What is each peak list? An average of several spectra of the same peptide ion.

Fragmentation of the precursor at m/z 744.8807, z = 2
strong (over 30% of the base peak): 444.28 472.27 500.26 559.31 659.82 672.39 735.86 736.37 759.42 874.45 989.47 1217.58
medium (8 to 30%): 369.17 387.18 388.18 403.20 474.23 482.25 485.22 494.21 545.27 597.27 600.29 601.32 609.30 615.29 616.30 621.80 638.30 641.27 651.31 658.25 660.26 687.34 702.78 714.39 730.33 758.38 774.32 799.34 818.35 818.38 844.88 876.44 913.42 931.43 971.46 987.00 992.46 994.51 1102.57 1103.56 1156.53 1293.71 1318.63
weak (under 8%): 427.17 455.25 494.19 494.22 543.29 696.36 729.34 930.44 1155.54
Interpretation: GLTDLDDSLN(deam)GIVR
ID confidence: high, 99%
Modifications: deamidation on N10
Chemical formula: C62H105N17O25
Calculated mass: 1487.7468 Da
Backbone bonds with an ion: 9 of 13
Order not fixed by the main ion series: G1-L2, G11-R14
Peak assignments: y4 (444.28); y5 +N(deam) (559.31); y6 +L (672.39); y7 +S (759.42); y8 +D (874.45); y9 +D (989.47); y10 +L (1102.57); y11 +D (1217.58); y11++ (609.30); y12 +T (1318.63); y12++ (659.82); b4 (387.18); b5 +L (500.26); b6 +D (615.29); b7 +D (730.33); b9 +SL (930.44); y9-H2O (971.46); y11-H2O++ (600.29); y12-NH3++ (651.31); b4-H2O (369.17); b5-H2O (482.25); b6-H2O (597.27); b8-H2O (799.34); a5 (472.27); prec-H2O++ (735.86); prec-NH3++ (736.37); b4 13C (388.18)

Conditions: Sample: Zea mays. Fragmentation used: CID.